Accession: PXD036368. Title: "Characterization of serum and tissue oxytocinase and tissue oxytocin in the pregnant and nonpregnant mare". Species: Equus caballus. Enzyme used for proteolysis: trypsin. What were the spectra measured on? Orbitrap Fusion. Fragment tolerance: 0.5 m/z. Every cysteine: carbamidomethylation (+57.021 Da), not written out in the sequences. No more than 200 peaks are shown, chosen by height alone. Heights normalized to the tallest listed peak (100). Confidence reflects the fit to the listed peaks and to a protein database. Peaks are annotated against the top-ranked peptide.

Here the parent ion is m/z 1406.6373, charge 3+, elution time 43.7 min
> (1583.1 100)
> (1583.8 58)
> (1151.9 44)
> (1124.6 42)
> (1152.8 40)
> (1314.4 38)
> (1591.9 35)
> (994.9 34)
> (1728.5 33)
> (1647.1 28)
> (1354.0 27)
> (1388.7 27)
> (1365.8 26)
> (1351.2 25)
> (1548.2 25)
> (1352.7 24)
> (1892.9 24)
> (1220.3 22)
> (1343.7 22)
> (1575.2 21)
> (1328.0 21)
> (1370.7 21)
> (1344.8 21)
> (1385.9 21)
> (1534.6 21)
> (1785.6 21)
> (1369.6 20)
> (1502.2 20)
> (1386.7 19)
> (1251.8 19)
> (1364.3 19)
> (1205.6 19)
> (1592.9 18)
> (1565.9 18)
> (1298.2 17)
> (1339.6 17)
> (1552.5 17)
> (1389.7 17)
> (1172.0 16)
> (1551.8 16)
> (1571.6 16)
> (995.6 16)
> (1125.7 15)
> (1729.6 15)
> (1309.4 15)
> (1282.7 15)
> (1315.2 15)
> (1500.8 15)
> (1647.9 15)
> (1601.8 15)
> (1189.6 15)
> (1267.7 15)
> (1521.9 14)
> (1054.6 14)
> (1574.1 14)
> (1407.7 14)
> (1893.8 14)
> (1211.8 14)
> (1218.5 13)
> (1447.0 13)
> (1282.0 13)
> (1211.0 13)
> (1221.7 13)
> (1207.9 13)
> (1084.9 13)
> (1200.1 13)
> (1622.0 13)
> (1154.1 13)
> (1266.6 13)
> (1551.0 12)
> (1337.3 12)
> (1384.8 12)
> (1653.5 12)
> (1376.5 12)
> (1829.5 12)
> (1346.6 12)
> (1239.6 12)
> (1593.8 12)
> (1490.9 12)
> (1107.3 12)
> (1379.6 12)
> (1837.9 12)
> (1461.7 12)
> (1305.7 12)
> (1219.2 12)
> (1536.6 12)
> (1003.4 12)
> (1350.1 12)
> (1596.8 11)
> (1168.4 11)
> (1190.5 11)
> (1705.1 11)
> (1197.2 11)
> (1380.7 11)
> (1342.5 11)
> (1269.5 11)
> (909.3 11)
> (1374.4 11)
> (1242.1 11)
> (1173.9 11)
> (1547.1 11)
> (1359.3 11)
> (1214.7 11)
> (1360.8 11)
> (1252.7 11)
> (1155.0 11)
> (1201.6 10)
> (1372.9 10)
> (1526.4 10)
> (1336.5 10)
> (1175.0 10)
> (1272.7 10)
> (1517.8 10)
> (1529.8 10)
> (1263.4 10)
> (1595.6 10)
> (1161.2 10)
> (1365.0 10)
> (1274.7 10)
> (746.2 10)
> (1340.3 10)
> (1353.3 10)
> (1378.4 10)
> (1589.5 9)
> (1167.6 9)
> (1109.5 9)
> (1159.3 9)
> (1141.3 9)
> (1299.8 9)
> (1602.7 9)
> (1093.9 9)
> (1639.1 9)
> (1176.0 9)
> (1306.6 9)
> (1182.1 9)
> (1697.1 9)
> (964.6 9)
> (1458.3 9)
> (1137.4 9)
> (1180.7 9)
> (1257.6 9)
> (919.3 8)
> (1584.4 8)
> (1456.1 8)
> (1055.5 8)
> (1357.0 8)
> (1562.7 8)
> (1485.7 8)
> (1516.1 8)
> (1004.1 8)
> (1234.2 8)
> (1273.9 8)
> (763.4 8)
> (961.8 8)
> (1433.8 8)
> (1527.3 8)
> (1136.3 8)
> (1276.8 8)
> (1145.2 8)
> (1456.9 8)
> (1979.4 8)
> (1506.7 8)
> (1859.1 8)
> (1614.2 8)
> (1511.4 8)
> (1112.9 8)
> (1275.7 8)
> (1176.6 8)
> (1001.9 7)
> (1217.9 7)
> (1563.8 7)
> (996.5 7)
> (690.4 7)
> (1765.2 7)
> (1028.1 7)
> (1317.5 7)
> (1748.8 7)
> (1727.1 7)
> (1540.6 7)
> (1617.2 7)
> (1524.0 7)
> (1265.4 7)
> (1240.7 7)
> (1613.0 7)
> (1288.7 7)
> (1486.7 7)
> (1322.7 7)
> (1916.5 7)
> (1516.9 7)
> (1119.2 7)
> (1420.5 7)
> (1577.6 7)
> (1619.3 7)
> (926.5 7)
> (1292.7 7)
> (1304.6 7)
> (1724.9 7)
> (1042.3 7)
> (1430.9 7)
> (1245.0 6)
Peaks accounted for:
m/z 1124.6: y9
m/z 1239.6: y10
m/z 1500.8: y12
m/z 1601.8: y13
m/z 1748.8: y14
m/z 1892.9: y16
m/z 1314.4: y22(2+)
m/z 1583.1: y28(2+)
m/z 1728.5: y30(2+)
m/z 763.4: b7
m/z 926.5: b8
m/z 1054.6: b9
m/z 1305.7: b12
m/z 1433.8: b13
m/z 1591.9: b15
m/z 1107.3: b20(2+)
m/z 1309.4: b24(2+)
m/z 1583.8: y13-18
m/z 1288.7: b12-17
m/z 1055.5: b9 isotope
m/z 1125.7: y9 isotope
m/z 1240.7: y10 isotope
m/z 1306.6: b12 isotope
m/z 1592.9: b15 isotope
m/z 1602.7: y13 isotope
m/z 1893.8: y16 isotope
First choice: YSGDNIIYKPPGQSAPDM[Oxidation]VYLGSM[Oxidation]TNFDGTYNWIQDK (90%)
Modifications: oxidation on M18 and oxidation on M24; Formula: C188H273N45O62S2; Monoisotopic mass: 4216.9034 Da; Precursor mass error: -3.2 ppm; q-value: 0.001; Organism: Equus caballus